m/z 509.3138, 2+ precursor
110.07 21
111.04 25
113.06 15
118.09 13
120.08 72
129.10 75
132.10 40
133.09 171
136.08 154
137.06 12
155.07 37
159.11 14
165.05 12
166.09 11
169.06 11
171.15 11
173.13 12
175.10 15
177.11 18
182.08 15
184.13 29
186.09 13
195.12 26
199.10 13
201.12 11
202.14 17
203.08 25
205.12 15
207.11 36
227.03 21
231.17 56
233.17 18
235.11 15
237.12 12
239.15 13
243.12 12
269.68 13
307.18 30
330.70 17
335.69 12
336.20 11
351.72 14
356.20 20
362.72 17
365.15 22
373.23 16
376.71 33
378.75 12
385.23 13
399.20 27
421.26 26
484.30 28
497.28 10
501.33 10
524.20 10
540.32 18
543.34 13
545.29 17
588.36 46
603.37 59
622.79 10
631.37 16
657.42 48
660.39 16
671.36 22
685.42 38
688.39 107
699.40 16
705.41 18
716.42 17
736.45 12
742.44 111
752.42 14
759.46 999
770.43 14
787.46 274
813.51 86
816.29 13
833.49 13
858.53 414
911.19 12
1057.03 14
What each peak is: y1 +L at 132.10, y2 +V at 231.17, b3 +AQR at 356.20, b4 +K at 484.30, b5 +F at 631.37, b6 +G at 688.39, b7 +V at 787.46, b5-H2O^2+ at 307.18, b6-NH3 at 671.36, b6-H2O^2+ at 335.69, b7-NH3 at 770.43, b7-H2O^2+ at 385.23, a5 at 603.37, a6 at 660.39, a7 at 759.46, immonium F at 120.08
Candidates:
1. AQRKFGVVL (99%)
Modifications: none; Elemental formula: C47H80N14O11; Intensity explained: 46%; Bonds covered: 6 of 8; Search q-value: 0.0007; Protein: Coatomer subunit epsilon (COPE, O14579); Taxon: Homo sapiens; Neutral mass: 1016.613 Da; Stretches of unproven order: A1-R3

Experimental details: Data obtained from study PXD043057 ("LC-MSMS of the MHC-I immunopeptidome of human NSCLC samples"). Species: Homo sapiens. Sample conditions: material: lung tumor tissue; clinical group: non-small cell lung carcinoma; extract: MHC class I immunoprecipitation (W6/32), eluted peptides. These are peptides measured without any protease digest. Spectra were acquired on orbitrap.